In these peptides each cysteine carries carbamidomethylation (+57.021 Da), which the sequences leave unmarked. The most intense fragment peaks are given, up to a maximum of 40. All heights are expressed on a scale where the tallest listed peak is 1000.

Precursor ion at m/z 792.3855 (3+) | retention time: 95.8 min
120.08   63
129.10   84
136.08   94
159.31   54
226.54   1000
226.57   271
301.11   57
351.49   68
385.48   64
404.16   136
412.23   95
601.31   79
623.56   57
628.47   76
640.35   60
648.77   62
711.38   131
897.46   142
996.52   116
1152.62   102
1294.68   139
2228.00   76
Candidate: GGNGYVGDDFVAAGVVWAVEHGAK 90%
Calculated monoisotopic mass: 2374.1342 Da
Error: +0.2 ppm
Intensity explained: 34%
Backbone bonds with an ion: 7 of 23
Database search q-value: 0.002
Species: Fervidobacterium changbaicum
Measured neutral mass: 2374.135 Da
Residues whose order the peaks leave open: G1-V11, G14-V15, V19-E20, H21-K24
Peak annotations:
120.08   63 = imm F
129.10   84 = y(1)-H2O
136.08   94 = imm Y
159.31   54 = ?
226.54   1000 = ?
226.57   271 = ?
301.11   57 = ?
351.49   68 = ?
385.48   64 = ?
404.16   136 = ?
412.23   95 = y(4)
601.31   79 = ?
623.56   57 = ?
628.47   76 = ?
640.35   60 = y(6)
648.77   62 = ?
711.38   131 = y(7)
897.46   142 = y(8)
996.52   116 = y(9)
1152.62   102 = y(11)
1294.68   139 = y(13)
2228.00   76 = ?

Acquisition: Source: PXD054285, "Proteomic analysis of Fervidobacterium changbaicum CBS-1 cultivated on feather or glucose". The sample was taken from Fervidobacterium changbaicum. Recorded for this sample: strain: CBS-1; genome: CP026721. The protease here was trypsin. Instrument: Orbitrap Exploris 480.